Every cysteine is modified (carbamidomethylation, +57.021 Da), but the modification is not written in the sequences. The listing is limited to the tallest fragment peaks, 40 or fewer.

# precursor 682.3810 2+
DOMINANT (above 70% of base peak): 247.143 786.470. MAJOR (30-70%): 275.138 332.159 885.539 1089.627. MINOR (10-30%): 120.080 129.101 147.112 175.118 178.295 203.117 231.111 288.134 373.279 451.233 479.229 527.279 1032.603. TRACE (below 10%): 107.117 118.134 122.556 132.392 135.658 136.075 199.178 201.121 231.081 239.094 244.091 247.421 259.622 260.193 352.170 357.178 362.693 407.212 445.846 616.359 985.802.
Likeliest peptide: [Delta:H(2)C(2)]-TFGFVGLNELLK
Confidence in the match: 0.85
Next best: -
Mods: an acetaldehyde adduct on the N-terminus | Precursor error: -5.3 ppm | Measured neutral mass: 1362.747 Da
Ion assignments: 120.080 imm F, 129.101 y1-H2O, 147.112 y1, 244.091 int. NE, 247.143 a2, 260.193 y2, 275.138 b2, 332.159 b3, 357.178 int. LNE, 373.279 y3, 451.233 a4, 479.229 b4, 616.359 y5, 786.470 y7, 885.539 y8, 1032.603 y9, 1089.627 y10

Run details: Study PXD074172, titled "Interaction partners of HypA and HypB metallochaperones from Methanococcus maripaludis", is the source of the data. The biological material was derived from Methanococcus maripaludis. Strep-tagged bait proteins purified on Strep-Tactin resin; bait-containing fractions combined and processed (some as gel bands); LC-MS/MS on Orbitrap Fusion Lumos. Experimental condition: material: Strep-Tactin affinity-purified protein complexes. Digestion enzyme: trypsin. The measurements were made on Orbitrap Fusion Lumos.